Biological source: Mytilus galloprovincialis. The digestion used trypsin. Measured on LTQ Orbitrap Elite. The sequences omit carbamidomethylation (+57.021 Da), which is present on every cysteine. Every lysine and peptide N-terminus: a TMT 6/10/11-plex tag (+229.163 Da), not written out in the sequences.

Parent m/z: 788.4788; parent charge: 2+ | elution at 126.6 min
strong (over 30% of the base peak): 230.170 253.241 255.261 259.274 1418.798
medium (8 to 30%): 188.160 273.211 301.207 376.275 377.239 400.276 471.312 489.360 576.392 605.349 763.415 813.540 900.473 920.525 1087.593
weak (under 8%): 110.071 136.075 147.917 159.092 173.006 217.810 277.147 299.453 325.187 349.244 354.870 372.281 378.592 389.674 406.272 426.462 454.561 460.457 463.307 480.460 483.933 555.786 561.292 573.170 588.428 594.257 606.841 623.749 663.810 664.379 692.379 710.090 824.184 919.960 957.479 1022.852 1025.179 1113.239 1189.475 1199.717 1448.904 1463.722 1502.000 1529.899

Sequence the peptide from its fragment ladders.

Precursor m/z 788.4788, charge 2+, neutral mass 1574.943 Da.

y fragments, read from the C-terminus, starting with one water and one proton (19.018):
y1 376.275: +357.257 = K(+229.16)
y2 489.360: +113.085 = L/I
y3 588.428: +99.068 = V
y5 813.540: +225.112 = a gap consistent with P + Q
y(n) 1199.717: +386.177 = an unassigned stretch
Last y -> MH+ (whole peptide): 376.23 = F with the terminal +229.16

b ladder as read from the N-terminus, with a proton (1.007) as the base:
b1 377.239: +376.232 = F with the terminal +229.16
b3 605.349: +228.110 = a gap consistent with D + L/I, or E + V, or M + P
b4 692.379: +87.030 = S
b5 763.415: +71.036 = A
b(n) 1087.593: +324.178 = an unassigned stretch
What is left from the last b ion to MH+ less water: 470.35 = a gap consistent with K(+229.16) + L/I

The steps fix F<228.110>SA<225.112>VLK, where a mass stands for residues that they leave open. L stands for leucine or isoleucine, which have the same mass.

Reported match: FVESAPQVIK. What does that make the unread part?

228.110 = VE (calculated 228.111)
225.112 = PQ (calculated 225.111)
Whole peptide: calculated 1574.944 Da, measured 1574.943.

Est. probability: 0.99
Annotation: 376.275 -> y_1+ | 489.360 -> y_2+ | 588.428 -> y_3+ | 813.540 -> y_5+ | 1199.717 -> y_9+ | 377.239 -> b_1+ | 605.349 -> b_3+ | 692.379 -> b_4+ | 763.415 -> b_5+ | 1087.593 -> b_8+ | 349.244 -> a_1+ | 230.170 -> whole tag